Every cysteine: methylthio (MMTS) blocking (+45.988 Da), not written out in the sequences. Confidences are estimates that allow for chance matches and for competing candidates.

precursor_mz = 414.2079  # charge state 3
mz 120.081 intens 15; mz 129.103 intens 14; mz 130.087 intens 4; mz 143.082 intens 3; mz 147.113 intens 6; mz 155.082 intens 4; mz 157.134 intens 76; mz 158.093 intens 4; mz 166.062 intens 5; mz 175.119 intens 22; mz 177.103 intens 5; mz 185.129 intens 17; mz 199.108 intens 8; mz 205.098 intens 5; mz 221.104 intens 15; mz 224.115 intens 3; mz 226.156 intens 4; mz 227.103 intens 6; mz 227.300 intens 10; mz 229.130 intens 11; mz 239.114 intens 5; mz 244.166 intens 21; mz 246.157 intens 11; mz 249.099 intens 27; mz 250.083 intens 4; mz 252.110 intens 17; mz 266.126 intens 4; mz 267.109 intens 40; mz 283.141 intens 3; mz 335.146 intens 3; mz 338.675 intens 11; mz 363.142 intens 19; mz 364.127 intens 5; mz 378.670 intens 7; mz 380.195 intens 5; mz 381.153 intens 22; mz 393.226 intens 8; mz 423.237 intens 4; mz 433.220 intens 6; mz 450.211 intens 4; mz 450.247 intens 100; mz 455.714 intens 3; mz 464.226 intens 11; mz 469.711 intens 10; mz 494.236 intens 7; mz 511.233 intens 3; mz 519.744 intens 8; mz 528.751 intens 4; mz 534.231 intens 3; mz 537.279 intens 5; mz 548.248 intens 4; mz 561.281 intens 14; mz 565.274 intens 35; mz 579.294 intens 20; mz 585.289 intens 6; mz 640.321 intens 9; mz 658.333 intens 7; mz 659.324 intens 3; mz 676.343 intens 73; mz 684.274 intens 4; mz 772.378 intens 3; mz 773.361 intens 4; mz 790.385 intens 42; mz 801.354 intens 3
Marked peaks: y1 +R 175.119, y2 +A 246.157, y3 +F 393.226, y4 +G 450.247, y5 +E 579.294, y6 +P 676.343, y6++ 338.675, y7 +N 790.385, y8++ +H 464.226, y9++ +E 528.751, y10++ +L 585.289, b2 +AL 185.129, b5 +EHN 565.274, b5++ 283.141, y1-NH3 158.093, y2-NH3 229.130, y5-H2O 561.281, y6-H2O 658.333, y7-H2O 772.378, y8-NH3++ 455.714, y9-H2O++ 519.744, b4-H2O 433.220, b5-NH3 548.248, b7-H2O 773.361, a2 157.134, a5 537.279, int(GF-CO) 177.103, int(PE-CO) 199.108, int(GF) 205.098, int(HN-CO) 224.115, int(PE) 227.103, int(EH-CO) 239.114, int(EH-H2O) 249.099, int(HN) 252.110, int(EH) 267.109, int(EHN-H2O) 363.142, int(LEH) 380.195, int(EHN) 381.153, int(LEHN) 494.236, F immonium 120.081
ID: ALEHNPEGFAR
Conf.: 99%
Runners-up: none found
Chemical formula: C54H81N17O17
Precursor mass error: +1.8 ppm
Share of listed intensity explained: 82%
Bond coverage: 10 of 10
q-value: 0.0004
Peptide ends: one end was not made by the enzyme
Order not shown by the fragments: none

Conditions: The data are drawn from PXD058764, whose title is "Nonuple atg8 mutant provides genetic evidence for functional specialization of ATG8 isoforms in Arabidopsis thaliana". Sample: Arabidopsis thaliana. Sample details: strain: Col-0; material: seedlings, 7-day-old; extract: streptavidin pull-down of biotinylated proteins, on-bead trypsin digest. Cleaved with trypsin. These are HCD spectra acquired on Orbitrap Exploris 480.